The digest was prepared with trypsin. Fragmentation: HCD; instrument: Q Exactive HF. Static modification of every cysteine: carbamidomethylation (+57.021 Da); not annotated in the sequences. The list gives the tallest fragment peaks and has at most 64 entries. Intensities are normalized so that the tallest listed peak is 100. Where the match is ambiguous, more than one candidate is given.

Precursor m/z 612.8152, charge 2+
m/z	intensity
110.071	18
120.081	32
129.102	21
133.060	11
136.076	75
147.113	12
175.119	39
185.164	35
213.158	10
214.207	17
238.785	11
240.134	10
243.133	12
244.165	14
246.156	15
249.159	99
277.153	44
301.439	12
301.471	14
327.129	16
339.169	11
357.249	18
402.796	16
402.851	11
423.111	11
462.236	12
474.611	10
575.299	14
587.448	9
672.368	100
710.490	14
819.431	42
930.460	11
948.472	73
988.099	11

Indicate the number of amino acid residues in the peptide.
Length: 10 residues.

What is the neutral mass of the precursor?
1223.616 Da, where the mass equals 2 times (m/z − 1.00728).

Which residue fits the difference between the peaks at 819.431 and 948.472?
Gap: 129.041 | Match: glutamate (E) | Residue mass: 129.043

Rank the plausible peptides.
YIEFPISEAR
Confidence: 99%

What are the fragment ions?
120.08 immonium F; 136.08 immonium Y; 175.12 y1; 243.13 int IE; 246.16 y2; 249.16 a2; 277.15 b2; 462.24 y4; 672.37 y6; 819.43 y7; 930.46 y8-H2O; 948.47 y8